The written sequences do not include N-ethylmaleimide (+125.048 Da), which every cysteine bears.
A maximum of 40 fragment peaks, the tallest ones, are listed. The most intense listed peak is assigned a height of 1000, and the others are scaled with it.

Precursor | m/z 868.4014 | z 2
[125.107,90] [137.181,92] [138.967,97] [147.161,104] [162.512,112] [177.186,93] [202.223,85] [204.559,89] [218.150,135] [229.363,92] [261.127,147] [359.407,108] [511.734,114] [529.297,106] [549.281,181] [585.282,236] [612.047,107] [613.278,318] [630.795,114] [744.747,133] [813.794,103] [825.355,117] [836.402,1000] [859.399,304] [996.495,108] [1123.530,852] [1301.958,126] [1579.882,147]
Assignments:
y2	218.150
y10	1123.530
y11^2	630.795
b2	261.127
b5	613.278
b7	825.355
b5-CH4SO	549.281
a5	585.282
precursor-CH4SO^2	836.402
precursor-H2O^2	859.399
Proposed sequence: LM(+15.99)QSHPDTAEQTYAK
Estimated probability: 0.90
Mods: oxidation on M2
Theoretical neutral mass: 1734.7883 Da
Share of listed intensity explained: 64%
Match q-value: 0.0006
Source protein: Spectrin alpha chain (alpha-Spec, P13395)
Location: 1247-1261
Taxon: Drosophila melanogaster
Measured neutral mass: 1734.788 Da

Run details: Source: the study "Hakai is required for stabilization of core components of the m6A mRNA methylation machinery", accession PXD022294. The biological material was derived from Drosophila melanogaster. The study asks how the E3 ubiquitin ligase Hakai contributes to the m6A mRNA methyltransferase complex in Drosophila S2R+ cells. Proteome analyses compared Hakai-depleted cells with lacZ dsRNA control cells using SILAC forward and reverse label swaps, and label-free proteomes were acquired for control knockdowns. Experimental condition: strain: S2R+; material: cells; genotype: control knockdown (lacZ dsRNA). For digestion, trypsin was used. Instrument: Q Exactive Plus (fragmentation by HCD).